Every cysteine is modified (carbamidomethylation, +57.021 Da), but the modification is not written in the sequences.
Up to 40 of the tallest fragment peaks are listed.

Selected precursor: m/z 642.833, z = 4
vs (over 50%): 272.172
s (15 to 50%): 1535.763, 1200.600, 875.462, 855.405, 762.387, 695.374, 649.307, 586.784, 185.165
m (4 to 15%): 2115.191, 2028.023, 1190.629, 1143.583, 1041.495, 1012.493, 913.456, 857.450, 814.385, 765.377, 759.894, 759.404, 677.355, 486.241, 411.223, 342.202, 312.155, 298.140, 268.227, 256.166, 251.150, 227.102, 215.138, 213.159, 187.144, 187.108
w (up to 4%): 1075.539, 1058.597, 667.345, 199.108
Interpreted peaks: 486.241: y4+; 649.307: y5+; 762.387: y6+; 875.462: y7+; 1190.629: y10+; 759.404: y13++; 251.150: b2+; 695.374: b6+; 855.405: b7+; 677.355: b6-H2O+; 312.155: int(PVD); 411.223: int(PVDV)
Peptide candidates:
#1 LHTTLECPVDVLDSLLLYSSHR (90%)
Modified residues: only the fixed ones; Formula: C113H182N30O36S; Matched intensity: 28%; Bonds covered: 9 of 21; Source protein: F-box domain-containing protein (NEMVEDRAFT_v1g200069, A7RPB7); Protein's organism: Nematostella vectensis; Measured neutral mass: 2567.303 Da; Residues whose order the peaks leave open: L1-H2, T3-E6, P8-V9, D10-L12, D13-L15, S19-R22

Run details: The sample derives from Nematostella vectensis. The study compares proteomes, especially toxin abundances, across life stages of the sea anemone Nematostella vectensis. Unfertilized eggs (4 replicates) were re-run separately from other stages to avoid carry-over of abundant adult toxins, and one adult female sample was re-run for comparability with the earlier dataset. Protein digestion was performed with trypsin. The peptides were measured on Q Exactive. Peaks come from MaxQuant's processed lists, in which most multiply charged fragments are given as 1+.